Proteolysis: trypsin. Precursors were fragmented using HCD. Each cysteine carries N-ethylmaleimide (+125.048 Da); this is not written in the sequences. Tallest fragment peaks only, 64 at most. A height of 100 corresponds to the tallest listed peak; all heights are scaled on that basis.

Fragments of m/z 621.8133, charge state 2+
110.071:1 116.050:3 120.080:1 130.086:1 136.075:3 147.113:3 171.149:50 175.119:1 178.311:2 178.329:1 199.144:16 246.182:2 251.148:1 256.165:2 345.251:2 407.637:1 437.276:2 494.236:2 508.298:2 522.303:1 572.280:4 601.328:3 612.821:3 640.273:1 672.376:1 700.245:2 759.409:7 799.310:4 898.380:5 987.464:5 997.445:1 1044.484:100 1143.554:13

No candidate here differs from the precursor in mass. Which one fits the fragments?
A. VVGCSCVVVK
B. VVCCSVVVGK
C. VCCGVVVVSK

Final answer: A, VVGCSCVVVK. How many b and y ions match? 15 for A, 5 for B and 3 for C.

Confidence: confident
Explained peaks: 1044.48 y8, 171.15 a2, 199.14 b2, 1143.55 y9, 759.41 y6, 987.46 y7, 898.38 b7, 572.28 y9 2+, 799.31 b6, 147.11 y1, 246.18 y2, 256.17 b3, 494.24 y7 2+, 345.25 y3, 672.38 y5, 130.09 y1-NH3, 997.45 b8